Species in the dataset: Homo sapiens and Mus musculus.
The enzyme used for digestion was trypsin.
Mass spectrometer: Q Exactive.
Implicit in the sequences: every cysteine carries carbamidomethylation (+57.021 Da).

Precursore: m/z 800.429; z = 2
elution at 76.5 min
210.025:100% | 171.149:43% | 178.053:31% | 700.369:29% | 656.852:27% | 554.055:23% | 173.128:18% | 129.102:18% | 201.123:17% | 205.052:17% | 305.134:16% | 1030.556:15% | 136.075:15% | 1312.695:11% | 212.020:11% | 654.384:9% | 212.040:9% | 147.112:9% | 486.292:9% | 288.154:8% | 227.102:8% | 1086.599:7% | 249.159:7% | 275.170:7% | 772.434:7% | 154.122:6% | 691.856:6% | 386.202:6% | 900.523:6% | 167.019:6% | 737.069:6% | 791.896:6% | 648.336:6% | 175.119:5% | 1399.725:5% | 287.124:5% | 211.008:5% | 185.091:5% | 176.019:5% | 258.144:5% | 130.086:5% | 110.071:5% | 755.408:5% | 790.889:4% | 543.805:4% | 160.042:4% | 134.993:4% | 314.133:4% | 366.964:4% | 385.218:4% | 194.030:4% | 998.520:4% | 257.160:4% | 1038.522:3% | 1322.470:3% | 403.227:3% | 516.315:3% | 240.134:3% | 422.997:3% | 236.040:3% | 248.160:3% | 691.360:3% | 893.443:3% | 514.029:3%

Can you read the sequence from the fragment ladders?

The neutral mass calculated from the precursor m/z 800.429 and charge 2+ is 1598.843 Da.

Beginning at water plus a proton (19.018), read the y ions from the C-terminus:
y1 147.112: +128.094 = K
y2 275.170: +128.058 = Q
y3 403.227: +128.057 = Q
y4 516.315: +113.088 = L/I
y6 772.434: +256.119 = a mass that would fit Q + Q
y7 900.523: +128.089 = K
y8 1086.599: +186.076 = W
y10 1312.695: +226.096 = tentatively E + P, order unknown
y11 1399.725: +87.030 = S
Remainder from the last y ion to MH+: 200.13 = tentatively L/I + S, or T + V, order unknown

Start at 1.007 (a proton) and follow the b series from the N-terminus:
b2 201.123: +200.116 = tentatively L/I + S, or T + V, order unknown
b3 288.154: +87.031 = S

These steps get as far as [200.116 Da]S[226.096 Da]WK[256.119 Da]LQQK, leaving the gaps open. L stands for leucine or isoleucine, which have the same mass.

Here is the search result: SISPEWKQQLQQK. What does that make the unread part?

SI accounts for the 200.116 gap (calc. 200.116).
PE accounts for the 226.096 gap (calc. 226.095).
QQ accounts for the 256.119 gap (calc. 256.117).
The peptide's calculated mass is 1598.842 Da.

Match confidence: 0.99
Marked peaks:
  147.112 y1
  275.170 y2
  403.227 y3
  516.315 y4
  772.434 y6
  900.523 y7
  1086.599 y8
  543.805 y8^2+
  1312.695 y10
  656.852 y10^2+
  1399.725 y11
  700.369 y11^2+
  201.123 b2
  288.154 b3
  129.102 y1-H2O
  130.086 y1-NH3
  257.160 y2-H2O
  258.144 y2-NH3
  385.218 y3-H2O
  386.202 y3-NH3
  755.408 y6-NH3
  648.336 y10-NH3^2+
  691.360 y11-H2O^2+
  691.856 y11-NH3^2+
  173.128 a2
  314.133 internal SPE